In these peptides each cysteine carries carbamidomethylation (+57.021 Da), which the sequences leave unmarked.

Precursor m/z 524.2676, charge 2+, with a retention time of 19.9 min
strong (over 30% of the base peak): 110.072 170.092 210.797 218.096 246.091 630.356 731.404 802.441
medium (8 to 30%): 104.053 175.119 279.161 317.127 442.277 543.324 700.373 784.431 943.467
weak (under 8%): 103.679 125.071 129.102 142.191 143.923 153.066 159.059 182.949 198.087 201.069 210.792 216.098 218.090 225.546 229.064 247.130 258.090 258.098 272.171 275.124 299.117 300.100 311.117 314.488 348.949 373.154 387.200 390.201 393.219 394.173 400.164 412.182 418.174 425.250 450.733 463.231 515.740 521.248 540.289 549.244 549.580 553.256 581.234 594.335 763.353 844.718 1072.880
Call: NMATSTPVAR, 99%
Mods: none | Elemental formula: C42H74N14O15S | Theoretical neutral mass: 1046.5179 Da | Precursor mass error: +2.6 ppm | Share of listed intensity explained: 60% | Backbone bonds with an ion: 6 of 9 | From protein: Zinc finger protein 462 (ZNF462, Q96JM2) | Residues: 987-996 | Protein's organism: Homo sapiens
Ions assigned:
104.053 immonium M
175.119 y1
218.096 a2
229.064 b2-17
246.091 b2
299.117 b3-18
300.100 b3-17
317.127 b3
400.164 b4-18
418.174 b4
425.250 y4-17
442.277 y4
543.324 y5
630.356 y6
731.404 y7
784.431 y8-18
802.441 y8

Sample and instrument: Species of origin: Homo sapiens. Sample details: strain: U2OS; material: cells; extract: SUMO-modified peptides enriched; method: Q Exactive HF, fractionated; fraction: fraction 3. The proteins underwent trypsin digestion. Dissociation method: HCD.